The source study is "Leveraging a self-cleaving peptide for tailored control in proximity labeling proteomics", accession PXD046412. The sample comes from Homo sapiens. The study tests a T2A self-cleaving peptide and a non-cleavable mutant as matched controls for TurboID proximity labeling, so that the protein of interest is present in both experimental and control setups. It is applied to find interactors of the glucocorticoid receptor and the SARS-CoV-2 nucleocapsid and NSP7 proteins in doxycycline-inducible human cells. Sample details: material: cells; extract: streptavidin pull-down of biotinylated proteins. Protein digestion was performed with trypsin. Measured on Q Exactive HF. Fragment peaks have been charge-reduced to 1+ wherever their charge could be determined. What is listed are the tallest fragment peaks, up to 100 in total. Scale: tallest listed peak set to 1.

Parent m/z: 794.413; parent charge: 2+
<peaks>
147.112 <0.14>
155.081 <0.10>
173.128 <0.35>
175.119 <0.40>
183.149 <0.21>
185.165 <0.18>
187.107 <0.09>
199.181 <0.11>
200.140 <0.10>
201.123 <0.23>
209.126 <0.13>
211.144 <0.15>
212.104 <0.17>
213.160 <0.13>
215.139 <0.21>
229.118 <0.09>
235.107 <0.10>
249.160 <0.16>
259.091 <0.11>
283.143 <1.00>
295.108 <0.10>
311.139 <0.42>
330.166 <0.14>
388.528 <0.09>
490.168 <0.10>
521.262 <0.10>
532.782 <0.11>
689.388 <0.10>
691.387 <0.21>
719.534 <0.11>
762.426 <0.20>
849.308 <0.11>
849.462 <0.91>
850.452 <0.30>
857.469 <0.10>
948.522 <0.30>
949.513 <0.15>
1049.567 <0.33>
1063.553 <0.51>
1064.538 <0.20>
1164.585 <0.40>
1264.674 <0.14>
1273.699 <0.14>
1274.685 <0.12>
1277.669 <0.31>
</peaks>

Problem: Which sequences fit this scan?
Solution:
* FYLDTVSALNFAAR | 0.99

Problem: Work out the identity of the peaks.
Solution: 283.143: a2, 849.462: y8, 311.139: b2, 175.119: y1, 1164.585: y11, 173.128: int. TV-CO, 1049.567: y10, 1277.669: y12, 948.522: y9, 201.123: int. TV, 691.387: y6, 762.426: y7, 330.166: int. LDT, 187.107: int. VS, 229.118: int. LD

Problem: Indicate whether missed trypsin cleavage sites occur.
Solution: Missed sites: 0.

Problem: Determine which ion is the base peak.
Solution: m/z 283.143 is assigned as a2, that is, the first 2 residues (FY), charge 1+, minus CO.

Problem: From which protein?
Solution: Kinesin-like protein KIF22 (KIF22, Q14807), residues 351 to 364.

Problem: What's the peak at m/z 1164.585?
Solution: Identity of m/z 1164.585: y11 - the last 11 residues (DTVSALNFAAR), charge 1+.